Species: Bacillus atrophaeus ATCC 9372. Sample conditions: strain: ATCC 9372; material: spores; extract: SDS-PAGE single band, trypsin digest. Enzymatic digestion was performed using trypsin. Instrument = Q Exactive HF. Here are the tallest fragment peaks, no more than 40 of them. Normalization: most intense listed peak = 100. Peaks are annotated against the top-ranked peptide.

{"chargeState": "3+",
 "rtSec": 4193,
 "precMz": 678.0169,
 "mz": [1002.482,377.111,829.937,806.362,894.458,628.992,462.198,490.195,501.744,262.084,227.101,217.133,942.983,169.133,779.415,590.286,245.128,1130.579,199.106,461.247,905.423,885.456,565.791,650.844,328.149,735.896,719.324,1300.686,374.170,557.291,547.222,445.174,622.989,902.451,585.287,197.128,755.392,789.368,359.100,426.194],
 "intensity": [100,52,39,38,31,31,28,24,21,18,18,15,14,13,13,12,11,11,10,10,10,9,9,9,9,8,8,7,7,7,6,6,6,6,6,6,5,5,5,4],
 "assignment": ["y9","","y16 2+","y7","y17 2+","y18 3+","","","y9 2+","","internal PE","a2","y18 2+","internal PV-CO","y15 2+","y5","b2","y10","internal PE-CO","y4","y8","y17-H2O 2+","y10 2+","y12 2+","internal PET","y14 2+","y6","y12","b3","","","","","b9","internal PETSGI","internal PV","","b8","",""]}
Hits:
- FPETSGIGIKPVSEEGTQR (99%)
Modifications: none
Formula: C88H142N24O31
Explained intensity: 75%
Backbone bonds with an ion: 14 of 18
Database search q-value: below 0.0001
Order not fixed by the main ion series: G6-I7, G16-R19